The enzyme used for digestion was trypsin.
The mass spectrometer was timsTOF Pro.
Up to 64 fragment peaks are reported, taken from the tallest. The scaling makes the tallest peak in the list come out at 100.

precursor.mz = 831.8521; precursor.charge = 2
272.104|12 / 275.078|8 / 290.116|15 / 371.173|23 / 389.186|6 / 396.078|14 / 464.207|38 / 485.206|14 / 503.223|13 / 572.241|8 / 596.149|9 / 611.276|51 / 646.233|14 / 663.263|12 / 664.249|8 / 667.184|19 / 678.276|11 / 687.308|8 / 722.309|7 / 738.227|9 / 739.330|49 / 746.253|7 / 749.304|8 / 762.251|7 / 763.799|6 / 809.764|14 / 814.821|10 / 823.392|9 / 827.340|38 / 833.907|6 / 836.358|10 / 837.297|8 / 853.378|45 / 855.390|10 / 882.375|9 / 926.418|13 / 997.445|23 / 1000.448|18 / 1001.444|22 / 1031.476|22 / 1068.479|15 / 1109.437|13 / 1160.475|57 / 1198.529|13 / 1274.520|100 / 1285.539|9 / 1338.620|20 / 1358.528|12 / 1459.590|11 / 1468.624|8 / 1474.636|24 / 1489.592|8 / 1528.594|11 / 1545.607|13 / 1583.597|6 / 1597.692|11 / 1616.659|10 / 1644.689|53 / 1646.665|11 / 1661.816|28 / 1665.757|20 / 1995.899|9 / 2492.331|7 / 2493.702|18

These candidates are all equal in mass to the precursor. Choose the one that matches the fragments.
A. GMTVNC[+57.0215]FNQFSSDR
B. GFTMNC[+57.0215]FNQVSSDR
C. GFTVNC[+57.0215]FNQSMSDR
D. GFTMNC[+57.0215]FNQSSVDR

A, which is GMTVNC[+57.0215]FNQFSSDR. b and y ions that find a matching peak: 12 for A, 1 for B, 0 for C and 0 for D.

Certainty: 99%
Assignments: 464.207 y(4), 611.276 y(5) +F, 739.330 y(6) +Q, 853.378 y(7) +N, 1000.448 y(8) +F, 1160.475 y(9) +C[+57.0215], 1274.520 y(10) +N, 1474.636 y(12) +TV, 290.116 b(3) +GMT, 389.186 b(4) +V, 503.223 b(5) +N, 663.263 b(6) +C[+57.0215], 722.309 y(6)-NH3, 836.358 y(7)-NH3, 272.104 b(3)-H2O, 371.173 b(4)-H2O, 646.233 b(6)-NH3, 275.078 internal-NC[+57.0215], 1001.444 y(8) M+1